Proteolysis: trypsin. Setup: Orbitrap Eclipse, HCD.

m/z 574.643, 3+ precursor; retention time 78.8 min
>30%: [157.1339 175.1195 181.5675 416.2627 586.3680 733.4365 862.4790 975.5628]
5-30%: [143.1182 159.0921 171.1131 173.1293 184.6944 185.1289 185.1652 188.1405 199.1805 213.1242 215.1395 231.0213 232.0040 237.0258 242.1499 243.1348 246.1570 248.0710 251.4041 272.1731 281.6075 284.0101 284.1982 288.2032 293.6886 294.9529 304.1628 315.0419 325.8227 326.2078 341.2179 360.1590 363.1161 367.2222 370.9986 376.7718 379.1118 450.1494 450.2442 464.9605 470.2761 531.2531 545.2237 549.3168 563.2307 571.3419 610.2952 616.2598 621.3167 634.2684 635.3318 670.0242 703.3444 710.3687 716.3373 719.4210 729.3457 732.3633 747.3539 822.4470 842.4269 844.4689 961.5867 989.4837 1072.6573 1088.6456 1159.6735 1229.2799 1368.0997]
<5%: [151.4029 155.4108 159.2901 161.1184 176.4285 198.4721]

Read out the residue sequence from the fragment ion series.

In neutral form, the 3+ precursor at m/z 574.643 has a mass of 1720.907 Da.

Beginning at water plus a proton (19.018), read the y ions from the C-terminus:
y1 175.1195: +156.1017 = R
y2 246.1570: +71.0375 = A
y ion 416.2627: +170.1057 = a gap consistent with A + V, or G + L/I
y ion 586.3680: +170.1053 = a gap consistent with A + V, or G + L/I
y ion 733.4365: +147.0685 = F
y ion 862.4790: +129.0425 = E
y ion 975.5628: +113.0838 = L/I
y ion 1088.6456: +113.0828 = L/I
y ion 1159.6735: +71.0279 = A
Last y ion to whole peptide (MH+): 562.24 = a gap that this step does not resolve

The b ions, taken from the N-terminus, build up from a proton (1.007):
b2 185.1289: +184.1216 = a gap consistent with A + L/I
b ion 563.2307: +378.1018 = a gap that this step does not resolve
b ion 634.2684: +71.0377 = A
b ion 747.3539: +113.0855 = L/I
b ion 989.4837: +242.1298 = a gap consistent with E + L/I, or K + N

These singly charged ions give only part of the sequence: <184.1216><378.1018>ALLEF<170.1053><170.1057>AR. L stands for leucine or isoleucine, which have the same mass.

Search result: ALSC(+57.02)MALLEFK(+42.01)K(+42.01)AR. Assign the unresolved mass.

AL accounts for the 184.1216 gap (calc. 184.121).
SC(+57.02)M accounts for the 378.1018 gap (calc. 378.103).
K(+42.01) accounts for the 170.1053 gap (calc. 170.106).
K(+42.01) accounts for the 170.1057 gap (calc. 170.106).
Calculated mass 1720.900 Da; observed 1720.907 Da.

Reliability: highly likely, 90%
Fragment ions:
143.12  immonium K(ac)
157.13  a2
175.12  y1
185.13  b2
215.14  int LE-CO
242.15  int K(+42.01)A
243.13  int LE
246.16  y2
248.07  int SC(+57.02)
293.69  y4²⁺
341.22  int K(+42.01)K(+42.01)
363.12  int C(+57.02)MA
367.22  y5²⁺
379.11  int SC(+57.02)M
416.26  y3
450.15  int SC(+57.02)MA
545.22  b5-H2O
563.23  b5
571.34  y9-H2O²⁺
586.37  y4
616.26  b6-H2O
634.27  b6
729.35  b7-H2O
733.44  y5
747.35  b7
842.43  b8-H2O
844.47  y6-H2O
862.48  y6
975.56  y7
989.48  b9
1088.65  y8
1159.67  y9